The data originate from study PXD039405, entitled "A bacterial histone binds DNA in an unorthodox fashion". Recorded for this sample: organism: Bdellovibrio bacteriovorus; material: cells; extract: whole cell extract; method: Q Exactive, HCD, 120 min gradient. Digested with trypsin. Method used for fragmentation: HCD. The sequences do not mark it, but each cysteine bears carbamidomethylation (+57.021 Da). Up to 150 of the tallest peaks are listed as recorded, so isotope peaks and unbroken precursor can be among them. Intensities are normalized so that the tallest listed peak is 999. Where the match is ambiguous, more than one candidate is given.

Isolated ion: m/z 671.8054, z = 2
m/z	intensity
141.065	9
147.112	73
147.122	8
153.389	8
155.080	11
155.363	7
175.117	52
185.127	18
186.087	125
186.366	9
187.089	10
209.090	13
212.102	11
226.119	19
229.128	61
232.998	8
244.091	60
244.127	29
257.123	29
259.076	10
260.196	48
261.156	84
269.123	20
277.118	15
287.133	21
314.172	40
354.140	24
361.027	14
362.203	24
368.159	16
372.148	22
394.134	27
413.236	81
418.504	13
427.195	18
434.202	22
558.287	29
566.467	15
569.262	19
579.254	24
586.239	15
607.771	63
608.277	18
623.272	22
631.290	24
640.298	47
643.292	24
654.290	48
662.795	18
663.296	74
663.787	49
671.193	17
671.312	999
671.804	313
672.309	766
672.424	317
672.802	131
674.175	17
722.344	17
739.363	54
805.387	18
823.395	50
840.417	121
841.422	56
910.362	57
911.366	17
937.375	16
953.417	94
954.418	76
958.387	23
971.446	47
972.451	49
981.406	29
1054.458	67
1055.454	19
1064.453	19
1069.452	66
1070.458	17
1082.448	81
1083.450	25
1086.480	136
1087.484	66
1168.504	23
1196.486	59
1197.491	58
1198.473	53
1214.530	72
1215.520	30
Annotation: none
Best match: not identified
Observed mass: 1341.596 Da